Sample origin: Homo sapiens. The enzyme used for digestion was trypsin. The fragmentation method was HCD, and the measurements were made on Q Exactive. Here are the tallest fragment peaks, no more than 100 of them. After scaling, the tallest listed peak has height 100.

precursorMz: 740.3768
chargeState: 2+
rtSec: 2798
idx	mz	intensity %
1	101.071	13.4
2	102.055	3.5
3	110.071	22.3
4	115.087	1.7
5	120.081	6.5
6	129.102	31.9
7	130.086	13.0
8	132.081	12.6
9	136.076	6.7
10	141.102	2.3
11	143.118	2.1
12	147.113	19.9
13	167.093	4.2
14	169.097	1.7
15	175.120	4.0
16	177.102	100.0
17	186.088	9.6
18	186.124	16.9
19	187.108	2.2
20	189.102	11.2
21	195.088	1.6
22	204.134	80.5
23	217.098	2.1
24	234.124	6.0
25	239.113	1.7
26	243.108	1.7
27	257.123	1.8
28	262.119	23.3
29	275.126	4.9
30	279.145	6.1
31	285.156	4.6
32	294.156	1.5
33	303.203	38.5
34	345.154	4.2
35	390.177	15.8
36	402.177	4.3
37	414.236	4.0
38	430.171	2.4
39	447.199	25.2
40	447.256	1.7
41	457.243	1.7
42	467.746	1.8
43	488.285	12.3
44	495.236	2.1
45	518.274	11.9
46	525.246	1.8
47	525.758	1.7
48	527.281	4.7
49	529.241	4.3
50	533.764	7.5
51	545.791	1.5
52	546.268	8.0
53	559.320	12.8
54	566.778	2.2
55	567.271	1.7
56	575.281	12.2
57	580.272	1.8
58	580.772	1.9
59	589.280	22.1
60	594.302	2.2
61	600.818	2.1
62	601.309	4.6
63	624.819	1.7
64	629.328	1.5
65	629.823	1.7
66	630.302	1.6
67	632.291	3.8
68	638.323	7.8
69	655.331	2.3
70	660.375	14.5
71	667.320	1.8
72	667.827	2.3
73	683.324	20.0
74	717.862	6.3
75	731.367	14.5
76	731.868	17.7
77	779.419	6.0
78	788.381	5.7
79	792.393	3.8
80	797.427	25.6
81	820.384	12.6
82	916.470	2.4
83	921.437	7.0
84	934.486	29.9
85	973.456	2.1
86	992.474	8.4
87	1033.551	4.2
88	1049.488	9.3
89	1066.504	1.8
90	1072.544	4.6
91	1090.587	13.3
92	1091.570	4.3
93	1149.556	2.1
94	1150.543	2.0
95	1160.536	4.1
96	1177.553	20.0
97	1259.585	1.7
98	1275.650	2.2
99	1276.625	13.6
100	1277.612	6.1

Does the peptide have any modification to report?
Yes, the peptide is modified: carbamidomethylation on the N-terminus.

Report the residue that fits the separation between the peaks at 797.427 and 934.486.
Gap: 137.059 | Match: histidine (H) | Residue mass: 137.059

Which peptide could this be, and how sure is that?
[+57.0215]-FGQGVHHTAGQVGK
Probability: 90%

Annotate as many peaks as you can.
147.113 [y1], 204.134 [y2], 303.203 [y3], 488.285 [y5], 559.320 [y6], 660.375 [y7], 797.427 [y8], 934.486 [y9], 467.746 [y9++], 1033.551 [y10], 1090.587 [y11], 545.791 [y11++], 1275.650 [y13], 638.323 [y13++], 262.119 [b2], 390.177 [b3], 447.199 [b4], 546.268 [b5], 683.324 [b6], 820.384 [b7], 921.437 [b8], 992.474 [b9], 1049.488 [b10], 525.246 [b10++], 1177.553 [b11], 589.280 [b11++], 1276.625 [b12], 667.320 [b13++], 129.102 [y1-H2O], 130.086 [y1-NH3], 186.124 [y2-H2O], 187.108 [y2-NH3], 414.236 [y4-NH3], 779.419 [y8-H2O], 916.470 [y9-H2O], 600.818 [y12-H2O++], 601.309 [y12-NH3++], 629.328 [y13-H2O++], 629.823 [y13-NH3++], 430.171 [b4-NH3], 529.241 [b5-NH3], 402.177 [b7-NH3++], 1160.536 [b11-NH3], 580.272 [b11-H2O++], 580.772 [b11-NH3++], 1259.585 [b12-NH3], 630.302 [b12-NH3++], 177.102 [a1], 234.124 [a2], 518.274 [a5], 655.331 [a6], 792.393 [a7], 1149.556 [a11], 731.367 [precursor-H2O++], 731.868 [precursor-NH3++], 186.088 [int GQ], 239.113 [int HT], 243.108 [int GQG], 257.123 [int AGQ], 275.126 [int HH], 285.156 [int QGV], 294.156 [int GVH], 101.071 [immonium Q], 110.071 [immonium H], 120.081 [immonium F], 667.827 [b13++ isotope]

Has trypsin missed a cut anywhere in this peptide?
No, none.